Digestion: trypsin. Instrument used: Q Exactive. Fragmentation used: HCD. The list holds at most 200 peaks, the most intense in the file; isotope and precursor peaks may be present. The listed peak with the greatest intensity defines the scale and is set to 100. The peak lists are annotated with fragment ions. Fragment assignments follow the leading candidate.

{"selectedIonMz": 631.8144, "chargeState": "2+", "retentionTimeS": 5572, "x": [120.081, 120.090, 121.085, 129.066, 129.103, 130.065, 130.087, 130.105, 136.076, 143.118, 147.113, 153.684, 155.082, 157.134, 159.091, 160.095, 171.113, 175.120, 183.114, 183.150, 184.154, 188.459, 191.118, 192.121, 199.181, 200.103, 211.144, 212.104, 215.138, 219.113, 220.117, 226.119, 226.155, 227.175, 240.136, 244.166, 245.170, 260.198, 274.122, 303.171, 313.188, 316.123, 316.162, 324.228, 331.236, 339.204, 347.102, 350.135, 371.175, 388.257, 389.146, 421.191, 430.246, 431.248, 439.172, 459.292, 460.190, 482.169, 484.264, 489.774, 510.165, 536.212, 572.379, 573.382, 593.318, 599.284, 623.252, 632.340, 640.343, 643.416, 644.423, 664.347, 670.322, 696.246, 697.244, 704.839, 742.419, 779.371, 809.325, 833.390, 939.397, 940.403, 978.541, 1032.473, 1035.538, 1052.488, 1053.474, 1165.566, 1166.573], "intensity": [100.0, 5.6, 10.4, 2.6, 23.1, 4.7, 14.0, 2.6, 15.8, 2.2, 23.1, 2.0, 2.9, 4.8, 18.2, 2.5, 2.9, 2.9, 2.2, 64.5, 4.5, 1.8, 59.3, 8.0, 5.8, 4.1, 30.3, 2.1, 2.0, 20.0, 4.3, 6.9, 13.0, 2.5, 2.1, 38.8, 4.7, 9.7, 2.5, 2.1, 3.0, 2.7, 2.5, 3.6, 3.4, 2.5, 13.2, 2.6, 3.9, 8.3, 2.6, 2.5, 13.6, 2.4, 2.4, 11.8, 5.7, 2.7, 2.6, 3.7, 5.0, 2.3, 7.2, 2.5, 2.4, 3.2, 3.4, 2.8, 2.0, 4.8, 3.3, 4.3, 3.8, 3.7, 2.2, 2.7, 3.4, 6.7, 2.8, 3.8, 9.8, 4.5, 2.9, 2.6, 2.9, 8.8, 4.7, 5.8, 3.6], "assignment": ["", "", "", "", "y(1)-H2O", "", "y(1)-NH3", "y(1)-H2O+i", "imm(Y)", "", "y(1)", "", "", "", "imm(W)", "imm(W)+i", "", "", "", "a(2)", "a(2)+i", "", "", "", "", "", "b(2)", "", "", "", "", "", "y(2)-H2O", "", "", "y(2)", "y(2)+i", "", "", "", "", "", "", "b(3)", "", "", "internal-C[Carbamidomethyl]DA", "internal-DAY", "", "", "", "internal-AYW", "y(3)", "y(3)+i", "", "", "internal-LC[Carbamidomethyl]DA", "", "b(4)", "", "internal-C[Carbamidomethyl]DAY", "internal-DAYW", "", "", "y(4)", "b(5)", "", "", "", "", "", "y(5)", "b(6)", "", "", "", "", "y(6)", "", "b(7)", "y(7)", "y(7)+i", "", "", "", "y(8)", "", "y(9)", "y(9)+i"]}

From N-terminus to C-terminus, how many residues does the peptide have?
Peptide length = 10 residues.

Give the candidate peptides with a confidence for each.
PLLC[Carbamidomethyl]DAYWPK [0.99]

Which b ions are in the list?
b2, b3, b4, b5, b6 and b7.

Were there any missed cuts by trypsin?
Zero.

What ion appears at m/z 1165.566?
The ion at m/z 1165.566 is y(9), corresponding to the last 9 residues (LLCDAYWPK), charge 1+.

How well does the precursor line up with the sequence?
Theory gives m/z 631.8155; the error is then -1.8 ppm.